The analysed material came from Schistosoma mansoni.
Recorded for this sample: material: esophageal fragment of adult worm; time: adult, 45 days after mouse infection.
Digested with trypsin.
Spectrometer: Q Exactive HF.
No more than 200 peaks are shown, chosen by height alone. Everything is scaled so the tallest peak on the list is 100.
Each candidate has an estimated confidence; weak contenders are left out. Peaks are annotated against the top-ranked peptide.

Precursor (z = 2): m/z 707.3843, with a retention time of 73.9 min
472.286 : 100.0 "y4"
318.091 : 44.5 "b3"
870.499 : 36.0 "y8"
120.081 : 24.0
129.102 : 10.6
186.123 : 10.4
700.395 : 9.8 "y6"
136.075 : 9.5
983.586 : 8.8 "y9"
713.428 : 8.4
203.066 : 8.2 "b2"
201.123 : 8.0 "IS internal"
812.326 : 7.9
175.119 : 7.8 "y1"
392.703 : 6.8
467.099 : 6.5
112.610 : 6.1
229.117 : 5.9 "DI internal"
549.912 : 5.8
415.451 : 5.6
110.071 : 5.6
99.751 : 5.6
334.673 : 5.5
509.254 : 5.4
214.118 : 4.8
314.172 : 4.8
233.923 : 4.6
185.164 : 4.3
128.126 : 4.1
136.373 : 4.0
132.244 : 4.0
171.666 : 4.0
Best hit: SDDILAVIDPISR
Posterior probability: 99%
Molecular formula: C61H104N16O22
Monoisotopic mass: 1412.7511 Da
Intensity explained: 59%
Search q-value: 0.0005
Protein's organism: Schistosoma mansoni